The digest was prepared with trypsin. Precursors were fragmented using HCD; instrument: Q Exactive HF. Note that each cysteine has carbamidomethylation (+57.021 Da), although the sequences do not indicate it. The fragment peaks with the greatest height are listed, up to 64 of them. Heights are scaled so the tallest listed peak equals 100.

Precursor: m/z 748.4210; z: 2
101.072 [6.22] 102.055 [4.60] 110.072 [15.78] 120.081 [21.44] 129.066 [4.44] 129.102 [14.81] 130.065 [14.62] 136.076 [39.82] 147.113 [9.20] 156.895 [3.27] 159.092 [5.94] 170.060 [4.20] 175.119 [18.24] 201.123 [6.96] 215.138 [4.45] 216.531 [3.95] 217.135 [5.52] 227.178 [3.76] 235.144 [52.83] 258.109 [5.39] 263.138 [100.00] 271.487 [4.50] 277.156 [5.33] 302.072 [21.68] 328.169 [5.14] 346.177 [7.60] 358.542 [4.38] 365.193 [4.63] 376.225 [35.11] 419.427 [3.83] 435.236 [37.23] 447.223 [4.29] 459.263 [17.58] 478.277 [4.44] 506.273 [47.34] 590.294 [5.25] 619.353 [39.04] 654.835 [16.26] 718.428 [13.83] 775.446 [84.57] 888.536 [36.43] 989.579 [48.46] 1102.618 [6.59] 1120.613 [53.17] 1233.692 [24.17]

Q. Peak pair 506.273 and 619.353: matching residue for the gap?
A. With a residue mass of 113.084, leucine or isoleucine (L/I) matches the gap of 113.080.

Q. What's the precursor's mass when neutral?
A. Neutral mass = 2 × (m/z − 1.00728) = 1494.827 Da.

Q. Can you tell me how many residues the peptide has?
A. Its length is 13 residues.

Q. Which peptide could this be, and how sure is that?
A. VYIMTLGVLAPYR
Confidence: 99%
Also possible: none in contention

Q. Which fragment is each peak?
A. 136.08 imm. Y, 175.12 y1, 215.14 TL internal, 235.14 a2, 263.14 b2, 277.16 YI internal, 328.17 IMT-H2O internal, 346.18 IMT internal, 376.23 b3, 435.24 y3, 459.26 IMTL internal, 506.27 y4, 590.29 b5-H2O, 619.35 y5, 718.43 y6, 775.45 y7, 888.54 y8, 989.58 y9, 1102.62 y10-H2O, 1120.61 y10, 1233.69 y11